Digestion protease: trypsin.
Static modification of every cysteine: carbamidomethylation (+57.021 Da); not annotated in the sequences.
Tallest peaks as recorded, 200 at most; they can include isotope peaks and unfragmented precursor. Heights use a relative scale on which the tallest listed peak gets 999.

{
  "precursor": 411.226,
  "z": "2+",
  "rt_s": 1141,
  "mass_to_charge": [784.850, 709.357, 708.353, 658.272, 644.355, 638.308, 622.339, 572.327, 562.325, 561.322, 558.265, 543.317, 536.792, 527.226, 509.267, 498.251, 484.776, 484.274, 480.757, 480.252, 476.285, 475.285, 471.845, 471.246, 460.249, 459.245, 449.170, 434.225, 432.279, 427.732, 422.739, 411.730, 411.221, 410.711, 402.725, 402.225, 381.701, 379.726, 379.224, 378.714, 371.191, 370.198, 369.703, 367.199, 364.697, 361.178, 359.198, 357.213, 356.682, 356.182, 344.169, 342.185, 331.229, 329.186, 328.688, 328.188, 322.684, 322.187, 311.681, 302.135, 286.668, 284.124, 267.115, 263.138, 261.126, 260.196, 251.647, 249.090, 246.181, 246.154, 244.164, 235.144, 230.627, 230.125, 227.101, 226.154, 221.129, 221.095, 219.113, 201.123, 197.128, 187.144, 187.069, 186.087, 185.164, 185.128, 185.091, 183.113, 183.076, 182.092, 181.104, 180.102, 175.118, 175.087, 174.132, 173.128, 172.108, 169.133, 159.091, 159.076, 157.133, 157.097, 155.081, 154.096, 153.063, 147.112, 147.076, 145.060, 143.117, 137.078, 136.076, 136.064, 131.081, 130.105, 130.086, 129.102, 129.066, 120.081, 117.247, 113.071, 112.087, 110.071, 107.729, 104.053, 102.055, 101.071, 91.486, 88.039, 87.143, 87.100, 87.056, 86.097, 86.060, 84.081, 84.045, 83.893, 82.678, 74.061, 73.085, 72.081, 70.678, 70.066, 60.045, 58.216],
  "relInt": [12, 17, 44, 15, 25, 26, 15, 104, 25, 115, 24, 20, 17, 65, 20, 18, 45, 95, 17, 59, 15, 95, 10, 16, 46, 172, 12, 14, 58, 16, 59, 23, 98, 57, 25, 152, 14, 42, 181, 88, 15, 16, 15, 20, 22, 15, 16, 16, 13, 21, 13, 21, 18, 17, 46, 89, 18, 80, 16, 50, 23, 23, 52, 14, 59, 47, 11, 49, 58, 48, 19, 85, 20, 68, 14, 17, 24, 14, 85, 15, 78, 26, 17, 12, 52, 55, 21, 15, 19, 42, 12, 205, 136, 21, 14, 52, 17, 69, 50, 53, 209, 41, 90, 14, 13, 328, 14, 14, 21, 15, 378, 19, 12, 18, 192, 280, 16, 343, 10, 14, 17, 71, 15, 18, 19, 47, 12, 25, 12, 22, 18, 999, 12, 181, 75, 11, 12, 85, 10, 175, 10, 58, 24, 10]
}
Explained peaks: 74.06 = Imm-T, 84.05 = Imm-E-H2O, 84.08 = Imm-K-NH3, 86.10 = Imm-L/I, 87.10 = Imm-L/I isotope, 102.06 = Imm-E, 104.05 = Imm-M, 129.10 = y1-H2O, 130.09 = y1-NH3, 130.11 = y1-H2O isotope, 147.11 = y1, 197.13 = b2-CH4SO, 260.20 = y2, 261.13 = b2, 284.12 = ETA-H2O internal, 302.14 = ETA internal, 331.23 = y3, 379.22 = precursor-CH4SO 2+, 379.73 = precursor-CH4SO 2+ isotope, 411.22 = precursor 2+, 432.28 = y4, 449.17 = M(+15.99)ETA internal, 498.25 = b5-CH4SO, 543.32 = y5-H2O, 561.32 = y5, 562.33 = y5 isotope, 644.36 = y6-CH4SO, 708.35 = y6, 709.36 = y6 isotope
Suggested sequence: LM(+15.99)ETAIK
Assignment confidence: 99%
Alternative assignments: none
Calculated mass: 820.4364 Da
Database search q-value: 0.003
Order not fixed by the main ion series: none